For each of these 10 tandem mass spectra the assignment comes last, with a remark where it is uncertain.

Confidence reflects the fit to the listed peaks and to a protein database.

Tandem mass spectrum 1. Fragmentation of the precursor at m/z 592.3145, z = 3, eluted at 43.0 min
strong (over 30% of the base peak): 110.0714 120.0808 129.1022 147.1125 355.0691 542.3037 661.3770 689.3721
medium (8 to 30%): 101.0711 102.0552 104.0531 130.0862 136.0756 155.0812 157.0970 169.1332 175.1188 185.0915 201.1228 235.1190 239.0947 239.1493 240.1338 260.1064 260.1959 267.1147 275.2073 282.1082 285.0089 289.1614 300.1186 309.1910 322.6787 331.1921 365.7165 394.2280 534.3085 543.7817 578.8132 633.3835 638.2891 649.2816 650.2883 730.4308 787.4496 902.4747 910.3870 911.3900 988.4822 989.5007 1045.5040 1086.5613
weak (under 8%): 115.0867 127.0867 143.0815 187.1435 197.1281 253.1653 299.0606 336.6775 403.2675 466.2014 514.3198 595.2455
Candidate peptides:
#1 QKYMRLEHDISNIK [55%]
Peak labels: a1+ at 101.07, immonium E at 102.06, immonium M at 104.05, immonium H at 110.07, b2-H2O++ at 120.08, y1-H2O+ at 129.10, y1-NH3+ at 130.09, immonium Y at 136.08, y1+ at 147.11, b2-H2O+ at 239.15, b2-NH3+ at 240.13, y2+ at 260.20, y6-NH3++ at 336.68, b8++ at 543.78, y6+ at 689.37, b8+ at 1086.56

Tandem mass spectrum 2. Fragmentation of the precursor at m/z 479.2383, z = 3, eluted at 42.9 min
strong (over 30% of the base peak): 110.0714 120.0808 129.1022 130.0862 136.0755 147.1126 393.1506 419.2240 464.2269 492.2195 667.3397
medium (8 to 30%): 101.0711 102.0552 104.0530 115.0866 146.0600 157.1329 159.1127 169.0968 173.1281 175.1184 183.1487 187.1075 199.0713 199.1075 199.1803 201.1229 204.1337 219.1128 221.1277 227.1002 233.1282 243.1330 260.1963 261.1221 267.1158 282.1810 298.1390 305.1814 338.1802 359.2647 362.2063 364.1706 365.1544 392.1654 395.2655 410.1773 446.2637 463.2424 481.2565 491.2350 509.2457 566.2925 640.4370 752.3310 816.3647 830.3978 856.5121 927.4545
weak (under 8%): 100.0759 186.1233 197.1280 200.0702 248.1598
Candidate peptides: unidentified

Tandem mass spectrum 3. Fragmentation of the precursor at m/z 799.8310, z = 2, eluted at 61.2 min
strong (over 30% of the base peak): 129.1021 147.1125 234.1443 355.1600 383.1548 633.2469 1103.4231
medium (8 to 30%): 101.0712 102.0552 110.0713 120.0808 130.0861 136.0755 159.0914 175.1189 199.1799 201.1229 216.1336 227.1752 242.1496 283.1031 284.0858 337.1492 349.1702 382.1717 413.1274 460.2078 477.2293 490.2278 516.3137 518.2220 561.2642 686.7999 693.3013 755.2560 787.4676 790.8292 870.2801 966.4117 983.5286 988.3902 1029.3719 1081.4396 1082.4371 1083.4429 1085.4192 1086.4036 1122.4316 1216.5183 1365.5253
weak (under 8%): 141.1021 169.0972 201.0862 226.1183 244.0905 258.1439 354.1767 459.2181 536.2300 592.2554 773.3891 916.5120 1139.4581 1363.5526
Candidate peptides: no peptide assigned

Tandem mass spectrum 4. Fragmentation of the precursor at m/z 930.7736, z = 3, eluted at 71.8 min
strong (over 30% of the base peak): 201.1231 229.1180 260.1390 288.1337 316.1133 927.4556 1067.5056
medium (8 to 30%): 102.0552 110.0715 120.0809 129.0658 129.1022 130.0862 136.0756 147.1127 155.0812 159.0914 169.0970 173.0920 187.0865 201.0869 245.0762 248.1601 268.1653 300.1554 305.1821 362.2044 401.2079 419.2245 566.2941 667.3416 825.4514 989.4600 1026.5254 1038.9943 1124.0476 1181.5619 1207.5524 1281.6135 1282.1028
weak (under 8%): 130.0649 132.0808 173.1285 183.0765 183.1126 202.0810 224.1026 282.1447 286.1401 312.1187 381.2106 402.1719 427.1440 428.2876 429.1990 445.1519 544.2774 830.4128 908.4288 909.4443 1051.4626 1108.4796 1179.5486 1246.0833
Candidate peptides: none found

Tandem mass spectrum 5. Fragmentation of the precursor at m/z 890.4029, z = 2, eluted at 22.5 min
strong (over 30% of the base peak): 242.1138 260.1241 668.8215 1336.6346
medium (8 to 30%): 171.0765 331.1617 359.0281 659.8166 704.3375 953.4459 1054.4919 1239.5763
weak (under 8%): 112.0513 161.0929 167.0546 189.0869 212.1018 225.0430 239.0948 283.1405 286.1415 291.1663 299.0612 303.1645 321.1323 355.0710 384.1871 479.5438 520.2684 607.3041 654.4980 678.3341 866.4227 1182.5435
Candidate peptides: none found

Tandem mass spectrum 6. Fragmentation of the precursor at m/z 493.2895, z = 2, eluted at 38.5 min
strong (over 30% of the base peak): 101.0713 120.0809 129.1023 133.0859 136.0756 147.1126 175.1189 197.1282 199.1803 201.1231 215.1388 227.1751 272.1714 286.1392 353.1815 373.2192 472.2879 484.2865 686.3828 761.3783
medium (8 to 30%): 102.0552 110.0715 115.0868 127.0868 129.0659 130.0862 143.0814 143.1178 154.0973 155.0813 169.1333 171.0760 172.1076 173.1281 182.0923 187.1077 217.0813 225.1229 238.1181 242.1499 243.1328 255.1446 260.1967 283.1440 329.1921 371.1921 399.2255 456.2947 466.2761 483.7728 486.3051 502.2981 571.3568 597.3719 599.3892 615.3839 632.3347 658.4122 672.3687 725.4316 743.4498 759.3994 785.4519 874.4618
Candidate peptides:
#1 LLSPVEATR [45%]
#2 ELLQLANGK [5%]
The evidence is split between these peptides.
Peak labels under the best match: immonium E at 102.06, y1+ at 175.12, a2+ at 199.18, b2+ at 227.18, y3-H2O+ at 329.19, y7-H2O++ at 371.19, prec-H2O++ at 484.29, y6+ at 672.37, y7+ at 759.40

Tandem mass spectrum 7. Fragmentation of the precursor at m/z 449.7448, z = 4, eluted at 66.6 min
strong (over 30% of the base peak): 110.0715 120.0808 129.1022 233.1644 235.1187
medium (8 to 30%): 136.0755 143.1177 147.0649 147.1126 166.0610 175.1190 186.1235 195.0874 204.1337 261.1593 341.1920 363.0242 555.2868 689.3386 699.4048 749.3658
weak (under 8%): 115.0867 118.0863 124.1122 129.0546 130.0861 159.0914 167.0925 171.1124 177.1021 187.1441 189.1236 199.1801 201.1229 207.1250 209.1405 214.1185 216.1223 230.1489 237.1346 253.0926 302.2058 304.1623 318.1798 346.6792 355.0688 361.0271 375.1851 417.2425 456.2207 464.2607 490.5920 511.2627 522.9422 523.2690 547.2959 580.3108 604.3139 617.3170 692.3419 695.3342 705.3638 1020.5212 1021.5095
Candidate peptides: none found

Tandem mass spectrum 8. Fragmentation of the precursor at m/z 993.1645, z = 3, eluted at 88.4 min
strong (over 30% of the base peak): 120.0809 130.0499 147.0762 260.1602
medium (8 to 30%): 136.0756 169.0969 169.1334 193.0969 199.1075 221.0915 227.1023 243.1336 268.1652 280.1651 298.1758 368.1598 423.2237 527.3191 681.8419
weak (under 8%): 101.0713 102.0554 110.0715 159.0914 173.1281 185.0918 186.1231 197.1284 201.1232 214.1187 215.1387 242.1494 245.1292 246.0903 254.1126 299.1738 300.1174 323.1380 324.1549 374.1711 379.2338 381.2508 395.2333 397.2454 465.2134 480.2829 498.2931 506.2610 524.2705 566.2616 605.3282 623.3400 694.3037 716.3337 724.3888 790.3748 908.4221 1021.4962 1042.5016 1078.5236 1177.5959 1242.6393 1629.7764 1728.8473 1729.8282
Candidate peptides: no confident match

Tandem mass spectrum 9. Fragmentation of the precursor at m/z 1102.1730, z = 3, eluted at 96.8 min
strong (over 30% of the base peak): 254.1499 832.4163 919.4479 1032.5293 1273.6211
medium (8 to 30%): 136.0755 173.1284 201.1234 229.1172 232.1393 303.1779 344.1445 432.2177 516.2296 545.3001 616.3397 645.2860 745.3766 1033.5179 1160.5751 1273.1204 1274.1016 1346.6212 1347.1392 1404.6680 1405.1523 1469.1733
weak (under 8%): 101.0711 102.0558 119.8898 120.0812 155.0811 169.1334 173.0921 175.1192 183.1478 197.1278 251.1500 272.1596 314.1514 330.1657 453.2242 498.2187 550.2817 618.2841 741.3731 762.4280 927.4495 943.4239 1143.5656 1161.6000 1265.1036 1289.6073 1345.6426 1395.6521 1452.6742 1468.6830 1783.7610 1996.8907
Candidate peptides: unknown

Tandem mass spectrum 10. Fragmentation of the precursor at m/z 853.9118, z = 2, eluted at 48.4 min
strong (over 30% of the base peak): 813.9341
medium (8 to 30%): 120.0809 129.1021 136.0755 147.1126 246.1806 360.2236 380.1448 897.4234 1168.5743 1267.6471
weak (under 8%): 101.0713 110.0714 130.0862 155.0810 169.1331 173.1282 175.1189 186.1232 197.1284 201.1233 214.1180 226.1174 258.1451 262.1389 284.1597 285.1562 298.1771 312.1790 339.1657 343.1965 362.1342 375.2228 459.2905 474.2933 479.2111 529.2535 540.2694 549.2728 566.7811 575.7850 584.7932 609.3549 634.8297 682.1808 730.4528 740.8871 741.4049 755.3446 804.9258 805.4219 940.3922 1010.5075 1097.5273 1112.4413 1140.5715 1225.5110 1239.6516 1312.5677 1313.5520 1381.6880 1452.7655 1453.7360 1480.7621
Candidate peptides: no confident match

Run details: Origin (species): Drosophila melanogaster. The enzyme used for digestion was trypsin. Instrument and fragmentation method: Q Exactive, HCD.